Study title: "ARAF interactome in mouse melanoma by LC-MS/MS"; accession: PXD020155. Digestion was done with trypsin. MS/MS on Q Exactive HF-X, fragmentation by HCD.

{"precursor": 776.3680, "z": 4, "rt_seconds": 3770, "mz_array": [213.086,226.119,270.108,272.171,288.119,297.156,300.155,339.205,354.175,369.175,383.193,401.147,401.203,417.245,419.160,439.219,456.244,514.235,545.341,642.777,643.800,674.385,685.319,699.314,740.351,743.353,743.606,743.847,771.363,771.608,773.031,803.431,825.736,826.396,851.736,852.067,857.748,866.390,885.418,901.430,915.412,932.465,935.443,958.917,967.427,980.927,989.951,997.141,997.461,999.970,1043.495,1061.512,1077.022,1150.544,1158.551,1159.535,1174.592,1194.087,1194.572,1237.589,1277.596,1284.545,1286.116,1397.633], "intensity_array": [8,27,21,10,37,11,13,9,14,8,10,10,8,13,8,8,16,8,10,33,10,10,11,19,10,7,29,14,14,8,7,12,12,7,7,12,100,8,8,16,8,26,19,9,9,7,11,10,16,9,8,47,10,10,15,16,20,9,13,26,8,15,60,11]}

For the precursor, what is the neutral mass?
In daltons, 3101.443, from (m/z − 1.00728) × 4.

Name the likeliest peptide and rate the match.
IGETMPSAYSSRYEQDLIEEEEKAQAK
Confidence in the match: firm

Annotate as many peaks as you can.
417.245 [y4]; 545.341 [y5]; 674.385 [y6]; 803.431 [y7]; 932.465 [y8]; 1061.512 [y9]; 1174.592 [y10]; 1077.022 [y18^2]; 1158.551 [y19^2]; 1194.087 [y20^2]; 1237.589 [y21^2]; 1286.116 [y22^2]; 857.748 [y22^3]; 901.430 [y23^3]; 997.141 [y26^3]; 300.155 [b3]; 401.203 [b4]; 1043.495 [y9-H2O]; 1277.596 [y22-NH3^2]; 383.193 [b4-H2O]; 514.235 [b5-H2O]; 270.108 [int GET-H2O]; 288.119 [int GET]; 419.160 [int GETM]